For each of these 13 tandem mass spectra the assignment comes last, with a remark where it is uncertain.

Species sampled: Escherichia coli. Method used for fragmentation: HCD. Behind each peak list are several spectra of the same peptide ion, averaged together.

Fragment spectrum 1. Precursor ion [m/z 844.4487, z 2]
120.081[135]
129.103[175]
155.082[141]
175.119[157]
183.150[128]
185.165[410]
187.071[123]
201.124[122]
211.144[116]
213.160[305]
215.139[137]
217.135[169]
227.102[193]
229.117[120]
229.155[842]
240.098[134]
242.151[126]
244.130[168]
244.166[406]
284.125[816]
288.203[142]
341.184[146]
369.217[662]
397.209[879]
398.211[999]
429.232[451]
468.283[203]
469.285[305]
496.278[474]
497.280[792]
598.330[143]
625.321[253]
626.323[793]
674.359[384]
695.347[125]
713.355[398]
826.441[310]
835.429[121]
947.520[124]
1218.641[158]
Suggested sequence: IVEQGDVETLFNVPK (prob. 0.90)
Chemical formula: C76H122N18O25
Explained intensity: 14%
Matched peaks: 120.081 imm F | 129.103 y1-H2O+ | 185.165 a2+ | 213.160 b2+ | 244.166 y2+ | 835.429 parent-H2O++ | 947.520 y8+ | 1218.641 y11+

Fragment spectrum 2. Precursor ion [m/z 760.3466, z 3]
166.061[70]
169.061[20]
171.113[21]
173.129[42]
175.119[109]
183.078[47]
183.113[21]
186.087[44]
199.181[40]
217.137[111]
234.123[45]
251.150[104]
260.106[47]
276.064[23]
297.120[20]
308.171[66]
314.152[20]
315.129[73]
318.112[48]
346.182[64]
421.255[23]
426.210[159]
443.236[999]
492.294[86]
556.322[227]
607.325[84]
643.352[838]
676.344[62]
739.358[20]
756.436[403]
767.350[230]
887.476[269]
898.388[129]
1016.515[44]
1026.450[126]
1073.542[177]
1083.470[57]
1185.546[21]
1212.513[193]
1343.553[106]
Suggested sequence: IHGLADC[+57.0215]MQGEM[+15.9949]ISLPGN[+0.9840]RY (prob. 0.90); IHGLADC[+57.0215]MQGEM[+15.9949]ISLPGNR[+0.9840]Y (prob. 0.10)
Chemical formula: C95H151N27O32S3
Explained intensity: 26%
Matched peaks under the best match: 251.150 b2+ | 297.120 internal-QGE-H2O | 308.171 b3+ | 315.129 internal-QGE | 421.255 b4+ | 426.210 internal-PGN[+0.9840]R | 492.294 b5+ | 607.325 b6+ | 739.358 a7+ | 767.350 b7+ | 898.388 b8+ | 1026.450 b9+ | 1083.470 b10+ | 1212.513 b11+

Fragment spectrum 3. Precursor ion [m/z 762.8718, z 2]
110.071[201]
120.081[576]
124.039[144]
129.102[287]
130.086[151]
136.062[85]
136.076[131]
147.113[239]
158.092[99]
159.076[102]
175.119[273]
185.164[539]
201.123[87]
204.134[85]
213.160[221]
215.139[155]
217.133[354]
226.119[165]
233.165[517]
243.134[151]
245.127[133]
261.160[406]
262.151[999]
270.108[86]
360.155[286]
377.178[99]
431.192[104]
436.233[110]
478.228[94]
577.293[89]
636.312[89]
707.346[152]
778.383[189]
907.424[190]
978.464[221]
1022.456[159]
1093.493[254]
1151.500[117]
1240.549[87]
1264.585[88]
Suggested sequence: IFLEGEC[+57.0215]VVTN[+0.9840]SR (prob. 0.99)
Chemical formula: C65H105N17O23S
Explained intensity: 51%
Matched peaks: 120.081 imm F | 158.092 y1-NH3+ | 175.119 y1+ | 201.123 internal-VT | 215.139 internal-LE-CO | 233.165 a2+ | 243.134 internal-LE | 245.127 y2-NH3+ | 261.160 b2+ | 262.151 y2+ | 360.155 y3-NH3+ | 377.178 y3+ | 478.228 y4+ | 577.293 y5+ | 1022.456 y9+ | 1151.500 y10+ | 1264.585 y11+

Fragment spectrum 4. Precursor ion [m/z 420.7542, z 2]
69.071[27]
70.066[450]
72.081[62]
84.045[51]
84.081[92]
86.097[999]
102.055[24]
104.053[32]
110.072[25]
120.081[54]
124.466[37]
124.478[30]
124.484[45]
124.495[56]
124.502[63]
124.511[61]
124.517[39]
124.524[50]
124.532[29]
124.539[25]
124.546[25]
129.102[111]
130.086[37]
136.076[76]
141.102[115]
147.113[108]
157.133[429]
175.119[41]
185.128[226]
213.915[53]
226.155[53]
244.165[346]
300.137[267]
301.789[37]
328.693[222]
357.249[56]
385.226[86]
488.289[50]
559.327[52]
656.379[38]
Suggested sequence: IAPAMLPK (prob. 0.99)
Chemical formula: C39H69N9O9S
Explained intensity: 76%
Matched peaks: 70.066 imm P | 84.081 imm K-NH3 | 86.097 imm L/I | 104.053 imm M | 129.102 y1-H2O+ | 130.086 y1-NH3+ | 147.113 y1+ | 157.133 a2+ | 185.128 b2+ | 226.155 y2-H2O+ | 244.165 y2+ | 300.137 internal-PAM | 328.693 y6++ | 357.249 y3+ | 488.289 y4+ | 559.327 y5+ | 656.379 y6+

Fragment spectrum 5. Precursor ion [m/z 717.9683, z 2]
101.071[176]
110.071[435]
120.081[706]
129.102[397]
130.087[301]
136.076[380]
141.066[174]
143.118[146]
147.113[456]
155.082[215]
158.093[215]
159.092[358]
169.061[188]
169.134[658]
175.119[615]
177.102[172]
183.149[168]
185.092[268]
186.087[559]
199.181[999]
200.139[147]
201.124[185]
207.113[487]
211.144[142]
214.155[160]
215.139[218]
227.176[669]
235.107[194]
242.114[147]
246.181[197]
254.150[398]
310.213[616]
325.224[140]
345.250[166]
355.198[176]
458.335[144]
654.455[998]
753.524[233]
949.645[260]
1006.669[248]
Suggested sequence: ILTTGPVVPVIVVK (prob. 0.99)
Chemical formula: C69H123N15O17
Explained intensity: 46%
Matched peaks: 129.102 y1-H2O+ | 130.087 y1-NH3+ | 147.113 y1+ | 199.181 a2+ | 227.176 b2+ | 246.181 y2+ | 254.150 internal-GPV | 310.213 b3-H2O+ | 345.250 y3+ | 355.198 internal-TGPV | 458.335 y4+ | 654.455 y6+ | 753.524 y7+ | 949.645 y9+ | 1006.669 y10+

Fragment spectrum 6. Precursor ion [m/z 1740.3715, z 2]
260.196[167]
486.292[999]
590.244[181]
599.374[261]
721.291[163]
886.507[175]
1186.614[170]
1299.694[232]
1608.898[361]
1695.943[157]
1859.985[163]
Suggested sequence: ITDEMLMSASETLAQYSPLVLNGEGMVLPELK (prob. 0.90)
Chemical formula: C152H251N35O51S3
Explained intensity: 89%
Matched peaks: 260.196 y2+ | 486.292 y4+ | 590.244 b5+ | 599.374 y5+ | 886.507 y8+ | 1186.614 y11+ | 1299.694 y12+ | 1608.898 y15+ | 1695.943 y16+

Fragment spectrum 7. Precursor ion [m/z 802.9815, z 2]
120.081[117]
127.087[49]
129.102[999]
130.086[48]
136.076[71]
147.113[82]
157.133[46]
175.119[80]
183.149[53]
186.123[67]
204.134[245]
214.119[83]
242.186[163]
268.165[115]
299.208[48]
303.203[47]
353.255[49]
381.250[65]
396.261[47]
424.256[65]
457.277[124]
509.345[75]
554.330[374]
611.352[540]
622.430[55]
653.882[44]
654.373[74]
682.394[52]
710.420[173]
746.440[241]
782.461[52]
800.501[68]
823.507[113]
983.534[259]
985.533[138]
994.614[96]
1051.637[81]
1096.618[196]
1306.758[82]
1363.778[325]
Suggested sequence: IKGPILC[+57.0215]LVGPPGVGK (prob. 0.99)
Chemical formula: C74H129N19O18S
Explained intensity: 86%
Matched peaks: 129.102 y1-H2O+ | 130.086 y1-NH3+ | 147.113 y1+ | 186.123 y2-H2O+ | 204.134 y2+ | 214.119 internal-GVG | 242.186 b2+ | 268.165 internal-GPI | 299.208 b3+ | 303.203 y3+ | 381.250 internal-GPIL | 396.261 b4+ | 457.277 y5+ | 509.345 b5+ | 554.330 y6+ | 611.352 y7+ | 622.430 b6+ | 653.882 y13++ | 682.394 y14++ | 710.420 y8+ | 746.440 y15++ | 782.461 b7+ | 823.507 y9+ | 983.534 y10+ | 994.614 b9+ | 1051.637 b10+ | 1096.618 y11+ | 1306.758 y13+ | 1363.778 y14+

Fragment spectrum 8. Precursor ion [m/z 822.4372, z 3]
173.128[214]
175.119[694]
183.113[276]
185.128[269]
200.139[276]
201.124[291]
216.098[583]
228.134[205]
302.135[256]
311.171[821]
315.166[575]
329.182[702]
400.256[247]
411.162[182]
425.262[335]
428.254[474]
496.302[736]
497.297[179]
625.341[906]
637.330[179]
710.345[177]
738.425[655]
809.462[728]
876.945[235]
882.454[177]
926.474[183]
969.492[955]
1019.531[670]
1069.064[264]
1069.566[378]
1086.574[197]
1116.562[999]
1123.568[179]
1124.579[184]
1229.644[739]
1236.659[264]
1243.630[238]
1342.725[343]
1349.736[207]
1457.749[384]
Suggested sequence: ISQVVSVGTHDILFC[+57.0215]AIEAIHR (prob. 0.99)
Chemical formula: C109H177N31O32S
Explained intensity: 93%
Matched peaks: 173.128 a2+ | 175.119 y1+ | 183.113 b2-H2O+ | 185.128 internal-AI | 200.139 internal-QV-CO | 201.124 b2+ | 216.098 internal-SQ | 228.134 internal-QV | 311.171 b3-H2O+ | 315.166 internal-SQV | 329.182 b3+ | 400.256 a4+ | 411.162 internal-GTHD | 425.262 y3+ | 428.254 b4+ | 496.302 y4+ | 497.297 y4+ 13C | 625.341 y5+ | 738.425 y6+ | 809.462 y7+ | 876.945 y15++ | 926.474 y16++ | 969.492 y8+ | 1019.531 y18++ | 1069.064 y19++ | 1069.566 y19++ 13C | 1116.562 y9+ | 1123.568 b11+ | 1124.579 y20-NH3++ | 1229.644 y10+ | 1236.659 b12+ | 1342.725 y11+ | 1349.736 b13+ | 1457.749 y12+

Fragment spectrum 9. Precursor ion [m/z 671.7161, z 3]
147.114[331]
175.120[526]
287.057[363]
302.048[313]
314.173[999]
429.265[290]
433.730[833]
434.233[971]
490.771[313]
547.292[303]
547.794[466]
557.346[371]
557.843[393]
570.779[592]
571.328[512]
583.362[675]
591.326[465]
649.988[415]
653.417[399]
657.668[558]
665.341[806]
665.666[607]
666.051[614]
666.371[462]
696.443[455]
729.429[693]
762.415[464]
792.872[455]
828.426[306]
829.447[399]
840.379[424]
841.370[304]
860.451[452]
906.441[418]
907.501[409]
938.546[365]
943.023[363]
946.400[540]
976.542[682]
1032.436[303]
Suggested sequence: KAGVDVLGISTDKPEKLSR (prob. 0.90)
Chemical formula: C87H153N25O29
Explained intensity: 19%
Matched peaks: 175.120 y1+ | 429.265 y7++ | 666.051 parent-NH3+++ | 666.371 b7-NH3+ | 729.429 y6+ | 829.447 y15++ | 907.501 y17++ | 943.023 y18++

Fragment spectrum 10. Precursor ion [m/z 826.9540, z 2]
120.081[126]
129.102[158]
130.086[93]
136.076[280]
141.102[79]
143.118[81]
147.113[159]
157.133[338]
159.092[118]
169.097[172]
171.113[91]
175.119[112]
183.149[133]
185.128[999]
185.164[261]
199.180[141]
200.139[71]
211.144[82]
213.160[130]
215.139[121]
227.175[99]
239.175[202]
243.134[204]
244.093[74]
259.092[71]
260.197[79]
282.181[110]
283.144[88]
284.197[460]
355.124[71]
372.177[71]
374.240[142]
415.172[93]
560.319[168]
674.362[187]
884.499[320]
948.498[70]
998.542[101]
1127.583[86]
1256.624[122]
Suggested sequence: IAVIEENPINWNIK (prob. 0.99)
Chemical formula: C76H121N19O22
Explained intensity: 75%
Matched peaks: 129.102 y1-H2O+ | 130.086 y1-NH3+ | 143.118 internal-AV-CO | 147.113 y1+ | 157.133 a2+ | 159.092 imm W | 171.113 internal-AV | 183.149 internal-PI-CO | 185.128 b2+ | 185.164 internal-VI-CO | 211.144 internal-PI | 213.160 internal-VI | 215.139 internal-IE-CO | 243.134 internal-IE | 244.093 internal-EN | 259.092 internal-EE | 260.197 y2+ | 284.197 b3+ | 372.177 internal-IEE | 374.240 y3+ | 415.172 internal-NWN | 560.319 y4+ | 674.362 y5+ | 884.499 y7+ | 998.542 y8+ | 1127.583 y9+ | 1256.624 y10+

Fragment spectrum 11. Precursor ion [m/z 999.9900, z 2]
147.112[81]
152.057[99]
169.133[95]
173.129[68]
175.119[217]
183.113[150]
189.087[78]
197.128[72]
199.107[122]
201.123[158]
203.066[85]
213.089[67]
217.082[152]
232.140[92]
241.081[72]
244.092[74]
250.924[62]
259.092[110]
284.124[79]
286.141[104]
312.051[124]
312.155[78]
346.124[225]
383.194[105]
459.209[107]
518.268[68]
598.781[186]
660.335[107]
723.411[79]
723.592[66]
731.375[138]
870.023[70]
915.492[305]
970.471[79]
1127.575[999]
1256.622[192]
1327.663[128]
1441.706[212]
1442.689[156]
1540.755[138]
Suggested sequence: ISEEVNAEPDLAAAANATGR (prob. 0.99)
Chemical formula: C82H135N25O33
Explained intensity: 72%
Matched peaks: 173.129 a2+ | 175.119 y1+ | 183.113 b2-H2O+ | 189.087 internal-SE-CO | 201.123 b2+ | 213.089 internal-PD | 217.082 internal-SE | 232.140 y2+ | 241.081 internal-EE-H2O | 259.092 internal-EE | 312.155 b3-H2O+ | 346.124 internal-SEE | 459.209 b4+ | 518.268 y5+ | 660.335 y7+ | 731.375 y8+ | 915.492 y10+ | 1127.575 y12+ | 1256.622 y13+ | 1327.663 y14+ | 1441.706 y15+ | 1442.689 y15+ 13C | 1540.755 y16+

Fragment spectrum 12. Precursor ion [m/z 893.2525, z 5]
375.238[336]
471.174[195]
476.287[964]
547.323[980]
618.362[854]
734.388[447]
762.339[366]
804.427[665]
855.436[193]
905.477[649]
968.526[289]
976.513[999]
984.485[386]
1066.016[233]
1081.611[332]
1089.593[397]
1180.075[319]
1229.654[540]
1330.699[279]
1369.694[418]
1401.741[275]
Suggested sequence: KETLFLHN[+0.9840]ILSGAKPEEDYIDLLN[+0.9840]GEAAMSAIATADAATLSR (prob. 0.60)
Matched peaks: 375.238 y3+ | 471.174 internal-PEED | 476.287 y4+ | 547.323 y5+ | 618.362 y6+ | 804.427 y8+ | 905.477 y9+ | 976.513 y10+ | 1089.593 y11+ | 1229.654 y13-H2O+

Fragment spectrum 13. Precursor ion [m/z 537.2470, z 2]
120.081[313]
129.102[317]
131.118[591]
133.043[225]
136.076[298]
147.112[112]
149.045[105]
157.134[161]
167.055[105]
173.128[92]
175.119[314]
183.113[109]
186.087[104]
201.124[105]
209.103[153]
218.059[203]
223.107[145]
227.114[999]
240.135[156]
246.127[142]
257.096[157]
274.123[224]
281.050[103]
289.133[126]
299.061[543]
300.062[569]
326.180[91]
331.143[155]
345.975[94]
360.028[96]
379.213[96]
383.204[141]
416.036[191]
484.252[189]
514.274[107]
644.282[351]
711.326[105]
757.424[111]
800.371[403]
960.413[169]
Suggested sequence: IC[+57.0215]GVC[+57.0215]TGVHA (prob. 0.99)
Chemical formula: C43H72N14O14S2
Explained intensity: 37%
Matched peaks: 133.043 imm C(cam) | 209.103 y2-H2O+ | 227.114 y2+ | 246.127 a2+ | 274.123 b2+ | 326.180 y3+ | 331.143 b3+ | 383.204 y4+ | 484.252 y5+ | 644.282 y6+ | 800.371 y8+ | 960.413 y9+